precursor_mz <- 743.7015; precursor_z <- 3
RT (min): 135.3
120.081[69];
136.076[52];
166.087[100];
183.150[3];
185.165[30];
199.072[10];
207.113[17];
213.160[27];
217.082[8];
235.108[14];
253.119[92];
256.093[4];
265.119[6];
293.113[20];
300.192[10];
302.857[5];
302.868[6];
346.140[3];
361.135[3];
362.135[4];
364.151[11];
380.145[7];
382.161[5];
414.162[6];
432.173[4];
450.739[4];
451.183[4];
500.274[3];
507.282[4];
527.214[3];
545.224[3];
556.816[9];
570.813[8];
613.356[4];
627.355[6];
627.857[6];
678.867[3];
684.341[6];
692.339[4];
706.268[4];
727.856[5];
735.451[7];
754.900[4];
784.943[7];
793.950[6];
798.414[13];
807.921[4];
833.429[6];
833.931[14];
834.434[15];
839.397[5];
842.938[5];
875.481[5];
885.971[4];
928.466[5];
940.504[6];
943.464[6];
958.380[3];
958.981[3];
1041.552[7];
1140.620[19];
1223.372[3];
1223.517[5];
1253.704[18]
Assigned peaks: y1 (166.087) | y2 (253.119) | y3 (382.161) | y4 (545.224) | b2 (213.160) | b3 (300.192) | b7 (833.429) | b10 (1140.620) | b10++ (570.813) | b11 (1253.704) | b11++ (627.355) | b16++ (842.938) | y2-H2O (235.108) | y3-H2O (364.151) | y4-H2O (527.214) | y9-H2O (958.380) | b7-H3PO4 (735.451) | b14-H2O++ (754.900) | b15-H2O++ (798.414) | b16-H3PO4++ (793.950) | b16-H2O++ (833.931) | b17-H3PO4++ (875.481) | a2 (185.165) | int SE-H2O (199.072) | int SE (217.082) | int YE-CO (265.119) | int YE (293.113) | int GSES (361.135) | int YES-H2O (362.135) | int YES (380.145) | int ESAY (451.183) | imm(F) (120.081) | imm(Y) (136.076) | b11++ isotope (627.857) | b16-H2O++ isotope (834.434)
Possible sequences:
1. VLSPLRS(+79.97)PPLIGSESAYESF (confidence 0.85)
Chemical formula: C98H154N23O34P | Theoretical neutral mass: 2228.0766 Da | Explained intensity: 81% | Bonds covered: 9 of 19 | Source protein: Microtubule-associated protein 1B (MAP1B, P46821) | Position in protein: 1394-1413 | Species: Homo sapiens | Observed mass: 2228.083 Da

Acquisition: The sample analysed here came from Homo sapiens. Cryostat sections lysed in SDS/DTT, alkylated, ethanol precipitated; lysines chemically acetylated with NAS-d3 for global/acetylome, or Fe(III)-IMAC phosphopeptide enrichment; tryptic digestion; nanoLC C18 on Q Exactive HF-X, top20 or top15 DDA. Experimental condition: material: brain tissue, entorhinal cortex; clinical group: Alzheimer's disease (Braak stage III-IV); extract: Fe(III)-IMAC phosphopeptide enrichment. Peptides were produced with trypsin as the protease. Fragmentation: HCD.